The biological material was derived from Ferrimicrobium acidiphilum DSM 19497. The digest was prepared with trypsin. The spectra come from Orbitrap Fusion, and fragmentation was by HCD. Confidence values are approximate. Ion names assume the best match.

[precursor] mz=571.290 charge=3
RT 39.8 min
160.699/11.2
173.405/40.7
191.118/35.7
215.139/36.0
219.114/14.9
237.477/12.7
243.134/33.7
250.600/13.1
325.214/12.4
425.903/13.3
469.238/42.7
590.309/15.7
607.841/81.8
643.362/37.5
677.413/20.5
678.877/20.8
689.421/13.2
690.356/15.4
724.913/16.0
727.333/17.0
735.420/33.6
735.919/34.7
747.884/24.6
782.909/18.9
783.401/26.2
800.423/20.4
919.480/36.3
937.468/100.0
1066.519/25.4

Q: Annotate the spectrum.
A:
y5: 727.333
y7 +PL: 937.468
y7^2: 469.238
y8 +E: 1066.519
y9^2 +L: 590.309
y11^2 +SL: 690.356
y13^2 +AN: 782.909
b2 +FA: 219.114
a2: 191.118

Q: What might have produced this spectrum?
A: FANSLLEPLWNRDH
Probability correct: 99%
Other possibilities: none

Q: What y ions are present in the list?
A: y5, y7, y8, y9, y11 and y13.

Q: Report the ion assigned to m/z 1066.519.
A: m/z: 1066.519 | Ion: y8 | Description: the last 8 residues (EPLWNRDH), charge 1+